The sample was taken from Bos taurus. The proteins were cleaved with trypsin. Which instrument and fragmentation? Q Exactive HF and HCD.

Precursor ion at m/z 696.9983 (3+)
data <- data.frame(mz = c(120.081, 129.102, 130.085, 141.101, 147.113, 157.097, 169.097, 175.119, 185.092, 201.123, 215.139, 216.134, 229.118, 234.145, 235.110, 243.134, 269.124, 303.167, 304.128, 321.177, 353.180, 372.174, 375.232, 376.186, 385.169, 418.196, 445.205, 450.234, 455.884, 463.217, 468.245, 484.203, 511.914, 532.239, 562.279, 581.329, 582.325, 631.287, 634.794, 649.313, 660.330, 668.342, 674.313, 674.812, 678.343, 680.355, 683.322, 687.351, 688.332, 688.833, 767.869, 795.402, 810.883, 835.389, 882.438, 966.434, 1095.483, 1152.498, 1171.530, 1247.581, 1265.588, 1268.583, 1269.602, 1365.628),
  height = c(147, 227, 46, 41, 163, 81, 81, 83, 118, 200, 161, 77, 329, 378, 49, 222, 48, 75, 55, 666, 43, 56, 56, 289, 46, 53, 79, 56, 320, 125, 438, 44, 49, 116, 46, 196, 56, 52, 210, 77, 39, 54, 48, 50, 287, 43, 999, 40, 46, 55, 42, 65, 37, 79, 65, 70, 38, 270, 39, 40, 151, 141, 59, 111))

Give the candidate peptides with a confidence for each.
{"LEEPSPAPPSSDSPHADSLR": "99%"}

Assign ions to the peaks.
175.119,y1
375.232,y3
795.402,y7
882.438,y8
1171.530,y11
1268.583,y12
634.794,y12++
1365.628,y13
683.322,y13++
810.883,y16++
243.134,b2
372.174,b3
674.313,y13-H2O++
674.812,y13-NH3++
215.139,a2
353.180,internal-PSPA
450.234,internal-PSPAP
484.203,internal-PPSSD

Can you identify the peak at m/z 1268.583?
The signal at m/z 1268.583 is annotated y12: the last 12 residues (PSSDSPHADSLR), charge 1+.

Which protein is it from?
Zona occludens protein 1 (TJP1, A0AAA9S4Y0), residues 1048 to 1067.

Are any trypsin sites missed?
None present.

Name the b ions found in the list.
b2 and b3.